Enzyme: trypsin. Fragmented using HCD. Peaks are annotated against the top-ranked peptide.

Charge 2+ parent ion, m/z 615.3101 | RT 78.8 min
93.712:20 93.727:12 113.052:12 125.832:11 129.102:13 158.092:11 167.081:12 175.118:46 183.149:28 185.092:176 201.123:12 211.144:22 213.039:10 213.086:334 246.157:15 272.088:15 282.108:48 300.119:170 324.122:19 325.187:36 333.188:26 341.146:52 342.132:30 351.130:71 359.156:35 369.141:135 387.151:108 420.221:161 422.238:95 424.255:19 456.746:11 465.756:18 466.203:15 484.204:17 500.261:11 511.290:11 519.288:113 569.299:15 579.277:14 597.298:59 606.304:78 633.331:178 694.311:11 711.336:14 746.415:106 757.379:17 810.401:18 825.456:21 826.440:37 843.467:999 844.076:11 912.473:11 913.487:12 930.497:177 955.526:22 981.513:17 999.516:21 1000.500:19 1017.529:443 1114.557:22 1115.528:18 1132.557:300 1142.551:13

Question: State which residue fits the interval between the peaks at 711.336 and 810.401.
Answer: The residue mass of valine (V) is 99.068, which matches the gap of 99.065.

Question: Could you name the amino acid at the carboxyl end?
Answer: The residue is arginine (R).

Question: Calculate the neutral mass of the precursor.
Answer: With 1.00728 as the proton mass, (m/z − 1.00728) × 2 = 1228.606 Da.

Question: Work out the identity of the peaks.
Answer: y1 (175.118), y2 (246.157), y3 (333.188), y4 (420.221), y5 (519.288), y6 (633.331), y7 (746.415), y8 (843.467), y8(2+) (422.238), y9 (930.497), y9(2+) (465.756), y10 (1017.529), y11 (1132.557), b2 (213.086), b3 (300.119), b4 (387.151), b5 (484.204), b7 (711.336), b8 (810.401), y1-17 (158.092), y8-18 (825.456), y8-17 (826.440), y9-18(2+) (456.746), y10-18 (999.516), y10-17 (1000.500), y10-18(2+) (500.261), y11-18 (1114.557), y11-17 (1115.528), b3-18 (282.108), b4-18 (369.141), b6-18 (579.277), b7-17 (694.311), a2 (185.092), a4 (359.156), p-18(2+) (606.304), int(PL-28) (183.149), int(PL) (211.144), int(PLN) (325.187), int(PLNV) (424.255), int(PLNVS) (511.290)

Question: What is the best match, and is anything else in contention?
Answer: PDSSPLNVSSAR
Reliability: 99%
Alternative assignments: none close